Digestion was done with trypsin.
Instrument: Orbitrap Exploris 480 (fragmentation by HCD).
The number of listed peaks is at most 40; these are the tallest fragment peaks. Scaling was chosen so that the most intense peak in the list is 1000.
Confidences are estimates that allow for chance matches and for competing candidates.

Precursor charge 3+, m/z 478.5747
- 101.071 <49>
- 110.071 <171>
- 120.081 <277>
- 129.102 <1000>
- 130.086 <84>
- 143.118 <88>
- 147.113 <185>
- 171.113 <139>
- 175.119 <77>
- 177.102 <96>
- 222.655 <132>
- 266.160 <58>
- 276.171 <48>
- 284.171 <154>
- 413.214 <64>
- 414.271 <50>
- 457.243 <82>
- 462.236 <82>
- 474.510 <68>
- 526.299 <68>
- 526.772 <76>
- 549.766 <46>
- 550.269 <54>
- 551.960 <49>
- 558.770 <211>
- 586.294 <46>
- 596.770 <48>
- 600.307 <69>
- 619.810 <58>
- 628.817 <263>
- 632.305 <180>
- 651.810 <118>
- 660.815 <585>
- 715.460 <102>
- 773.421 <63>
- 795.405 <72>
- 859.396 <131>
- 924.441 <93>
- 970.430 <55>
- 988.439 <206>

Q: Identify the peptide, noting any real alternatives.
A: {"LGFKEGEM[Oxidation]IEHK": "99%"}

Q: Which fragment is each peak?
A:
| m/z | ion |
|---|---|
| 147.113 | y1 |
| 284.171 | y2 |
| 413.214 | y3 |
| 526.299 | y4 |
| 859.396 | y7 |
| 988.439 | y8 |
| 558.770 | y9++ |
| 632.305 | y10++ |
| 660.815 | y11++ |
| 171.113 | b2 |
| 129.102 | y1-H2O |
| 130.086 | y1-NH3 |
| 266.160 | y2-H2O |
| 924.441 | y8-CH4SO |
| 970.430 | y8-H2O |
| 526.772 | y9-CH4SO++ |
| 549.766 | y9-H2O++ |
| 600.307 | y10-CH4SO++ |
| 628.817 | y11-CH4SO++ |
| 651.810 | y11-H2O++ |
| 143.118 | a2 |
| 457.243 | parent-CH4SO+++ |
| 276.171 | int FK |
| 462.236 | int GFKE |
| 110.071 | immonium H |
| 120.081 | immonium F |
| 550.269 | y9-H2O++ 13C |